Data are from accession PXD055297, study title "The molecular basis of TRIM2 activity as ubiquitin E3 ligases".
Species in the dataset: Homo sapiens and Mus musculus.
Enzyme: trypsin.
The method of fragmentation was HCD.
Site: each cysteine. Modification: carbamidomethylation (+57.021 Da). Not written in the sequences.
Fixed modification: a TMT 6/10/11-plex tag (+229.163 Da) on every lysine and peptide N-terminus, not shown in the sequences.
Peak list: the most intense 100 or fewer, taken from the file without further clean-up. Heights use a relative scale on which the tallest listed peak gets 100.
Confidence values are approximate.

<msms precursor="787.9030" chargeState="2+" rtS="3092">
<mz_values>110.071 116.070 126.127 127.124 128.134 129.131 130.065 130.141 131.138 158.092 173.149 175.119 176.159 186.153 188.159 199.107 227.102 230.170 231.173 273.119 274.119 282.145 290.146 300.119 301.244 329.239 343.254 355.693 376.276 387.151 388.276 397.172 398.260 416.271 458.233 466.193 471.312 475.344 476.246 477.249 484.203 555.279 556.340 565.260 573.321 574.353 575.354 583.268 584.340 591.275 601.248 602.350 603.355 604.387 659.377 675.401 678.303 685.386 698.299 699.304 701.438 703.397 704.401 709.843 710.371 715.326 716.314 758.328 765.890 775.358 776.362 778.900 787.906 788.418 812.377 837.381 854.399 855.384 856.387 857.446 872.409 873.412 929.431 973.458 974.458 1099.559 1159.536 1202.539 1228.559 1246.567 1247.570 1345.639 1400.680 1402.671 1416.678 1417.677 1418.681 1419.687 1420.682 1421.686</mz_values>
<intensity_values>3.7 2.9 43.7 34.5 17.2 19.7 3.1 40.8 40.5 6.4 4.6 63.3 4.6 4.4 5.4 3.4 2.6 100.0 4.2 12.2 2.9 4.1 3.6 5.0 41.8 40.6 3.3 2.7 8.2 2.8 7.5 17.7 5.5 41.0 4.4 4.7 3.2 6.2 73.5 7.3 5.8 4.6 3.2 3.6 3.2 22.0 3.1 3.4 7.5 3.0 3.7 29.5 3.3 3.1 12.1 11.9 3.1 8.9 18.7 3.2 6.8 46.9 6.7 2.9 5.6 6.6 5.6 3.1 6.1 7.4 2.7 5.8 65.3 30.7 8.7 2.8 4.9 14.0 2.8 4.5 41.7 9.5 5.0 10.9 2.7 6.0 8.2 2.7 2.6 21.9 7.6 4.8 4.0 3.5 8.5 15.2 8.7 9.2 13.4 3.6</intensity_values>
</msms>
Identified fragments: y1 (175.119) | y2 (290.146) | y4 (476.246) | y5 (591.275) | y6 (678.303) | y7 (775.358) | y8 (872.409) | y9 (973.458) | y10 (1159.536) | y11 (1246.567) | b1 (329.239) | b2 (416.271) | b3 (602.350) | b4 (703.397) | b8 (1099.559) | b11 (1400.680) | y1-NH3 (158.092) | y2-NH3 (273.119) | y4-H2O (458.233) | y7-NH3 (758.328) | y8-H2O (854.399) | y8-NH3 (855.384) | y11-H2O (1228.559) | b2-H2O (398.260) | b3-H2O (584.340) | b4-H2O (685.386) | a1 (301.244) | a2 (388.276) | a3 (574.353) | a4 (675.401) | precursor-H2O++ (778.900) | precursor++ (787.906) | internal-TP (199.107) | internal-SW (274.119) | internal-PPS (282.145) | internal-PSD (300.119) | internal-PSDS (387.151) | internal-PPSD (397.172) | internal-PPSDS (484.203) | internal-PPSDSV (583.268) | internal-PSDSVD (601.248) | cleaved tag (230.170) | reporter ion (126.127) | reporter ion (127.124) | reporter ion (128.134) | reporter ion (129.131) | reporter ion (130.141) | reporter ion (131.138) | cleaved tag iso1 (231.173) | y4 iso1 (477.249) | a3 iso1 (575.354) | b3 iso1 (603.355) | b4 iso1 (704.401) | y7 iso1 (776.362) | y8-NH3 iso1 (856.387) | y8 iso1 (873.412) | y9 iso1 (974.458) | y11 iso1 (1247.570)
Top candidate: VSWTPPSDSVDR
ID confidence: confident
Not ruled out: none
Elemental formula: C66[13C]4H108N17[15N]O23
Bond coverage: 10 of 11
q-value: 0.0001
Neutral mass: 1573.791 Da
Residues the ladder does not order: S9-V10